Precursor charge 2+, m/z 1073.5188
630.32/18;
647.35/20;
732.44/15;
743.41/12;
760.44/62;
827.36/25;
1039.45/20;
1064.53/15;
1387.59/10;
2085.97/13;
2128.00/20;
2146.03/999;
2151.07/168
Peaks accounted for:
827.36 → y_6
1039.45 → y_8
647.35 → b_5
760.44 → b_6
630.32 → b_5-NH3
743.41 → b_6-NH3
732.44 → a_6
2146.03 → prec
Best match: KYQLNLPSYPDTEC[Carbamidomethyl]VYR
How sure: good
Chemical formula: C96H144N24O30S | Calculated mass: 2145.0201 Da | Mass error: +1.4 ppm | Taxon: Mus musculus

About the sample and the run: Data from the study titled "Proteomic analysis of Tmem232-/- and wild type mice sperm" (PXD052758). The sample material stems from Mus musculus. Sperm lysed in 8 M urea with protease inhibitors, sonicated, BCA-quantified, trypsin-digested, TMT-labelled; UPLC coupled to timsTOF Pro; MaxQuant search against UniProt mouse. Sample conditions: material: sperm from caudal epididymis; time: 8 weeks old; multiplexed genotypes: Tmem232 knockout and wild type. Digestion was done with trypsin. Spectra were acquired on timsTOF Pro. Processing: isotope clusters collapsed and converted to charge 1; other peaks left as measured.